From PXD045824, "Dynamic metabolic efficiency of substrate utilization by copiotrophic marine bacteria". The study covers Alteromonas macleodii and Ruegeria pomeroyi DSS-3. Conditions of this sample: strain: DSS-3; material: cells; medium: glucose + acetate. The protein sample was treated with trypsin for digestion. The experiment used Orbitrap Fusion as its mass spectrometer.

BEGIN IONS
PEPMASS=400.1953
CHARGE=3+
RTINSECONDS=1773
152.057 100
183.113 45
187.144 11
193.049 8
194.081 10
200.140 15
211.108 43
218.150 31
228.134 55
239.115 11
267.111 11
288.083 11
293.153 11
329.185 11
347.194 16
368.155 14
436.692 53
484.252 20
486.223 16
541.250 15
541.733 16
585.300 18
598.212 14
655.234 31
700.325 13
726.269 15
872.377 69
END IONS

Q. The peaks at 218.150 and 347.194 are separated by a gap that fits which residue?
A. Here the gap is 129.044, a match for glutamate (E) with its residue mass of 129.043.

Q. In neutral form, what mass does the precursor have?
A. By the relation M = (m/z − 1.00728) × 3, M is 1197.564 Da.

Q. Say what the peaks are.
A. 200.140 a(2), 211.108 b(2)-NH3, 218.150 y(2), 228.134 b(2), 239.115 internal-TH, 267.111 internal-HE, 288.083 internal-GDD, 293.153 y(5) 2+, 329.185 y(3)-H2O, 347.194 y(3), 368.155 internal-THE, 436.692 y(8) 2+, 484.252 y(4), 486.223 y(9) 2+, 541.250 y(10)-H2O 2+, 585.300 y(5), 700.325 y(6), 872.377 y(8)

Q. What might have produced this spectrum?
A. VQVGDDTHEAK [near certain]